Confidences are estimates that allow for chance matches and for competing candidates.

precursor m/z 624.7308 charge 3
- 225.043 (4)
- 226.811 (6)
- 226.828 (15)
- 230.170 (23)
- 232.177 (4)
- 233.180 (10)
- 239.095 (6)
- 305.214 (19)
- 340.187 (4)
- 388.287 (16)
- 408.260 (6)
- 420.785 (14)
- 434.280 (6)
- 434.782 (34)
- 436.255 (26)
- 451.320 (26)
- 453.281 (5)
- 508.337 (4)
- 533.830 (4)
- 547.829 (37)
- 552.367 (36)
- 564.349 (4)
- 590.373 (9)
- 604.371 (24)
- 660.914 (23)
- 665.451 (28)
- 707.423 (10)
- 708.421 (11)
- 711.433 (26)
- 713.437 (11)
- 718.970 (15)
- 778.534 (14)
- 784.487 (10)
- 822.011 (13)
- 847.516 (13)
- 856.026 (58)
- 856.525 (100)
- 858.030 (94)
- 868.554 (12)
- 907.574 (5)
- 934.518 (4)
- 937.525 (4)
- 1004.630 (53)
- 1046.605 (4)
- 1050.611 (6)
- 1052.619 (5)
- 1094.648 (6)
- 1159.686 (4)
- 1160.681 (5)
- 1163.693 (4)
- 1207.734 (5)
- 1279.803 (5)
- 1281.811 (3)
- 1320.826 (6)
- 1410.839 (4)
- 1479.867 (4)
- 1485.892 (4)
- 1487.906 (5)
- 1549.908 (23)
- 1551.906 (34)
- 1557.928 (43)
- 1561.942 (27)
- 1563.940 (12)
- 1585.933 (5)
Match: (+304.21)-MK(+304.21)PEILTK(+304.21)
Estimated confidence: very high
Other candidates: none close
Modified residues: a TMTpro tag on the N-terminus, a TMTpro tag on K2 and a TMTpro tag on K8; Mass error: -1.6 ppm; Bonds covered: 7 of 7; Order not fixed by the main ion series: none
Explained peaks:
m/z 451.320: y1+
m/z 552.367: y2+
m/z 665.451: y3+
m/z 778.534: y4+
m/z 907.574: y5+
m/z 1004.630: y6+
m/z 718.970: y7++
m/z 436.255: b1+
m/z 868.554: b2+
m/z 434.782: b2++
m/z 1094.648: b4+
m/z 547.829: b4++
m/z 1207.734: b5+
m/z 604.371: b5++
m/z 1320.826: b6+
m/z 660.914: b6++
m/z 711.433: b7++
m/z 408.260: a1+
m/z 340.187: PEI internal
m/z 305.214: tag ion

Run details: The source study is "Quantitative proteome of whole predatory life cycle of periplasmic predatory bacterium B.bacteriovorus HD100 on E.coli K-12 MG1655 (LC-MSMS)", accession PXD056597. Organism of origin: Bdellovibrio bacteriovorus HD100. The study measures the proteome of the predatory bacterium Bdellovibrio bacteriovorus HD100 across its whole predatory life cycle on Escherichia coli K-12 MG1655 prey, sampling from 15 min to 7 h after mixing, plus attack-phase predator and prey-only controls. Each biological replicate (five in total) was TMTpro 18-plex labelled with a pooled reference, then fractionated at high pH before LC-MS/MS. Experimental condition: strain: HD100 and K-12 MG1655; material: cell pellet; genotype: wild type; medium: Ca/HEPES buffer. Digestion: trypsin. Instrument = Orbitrap Fusion Lumos.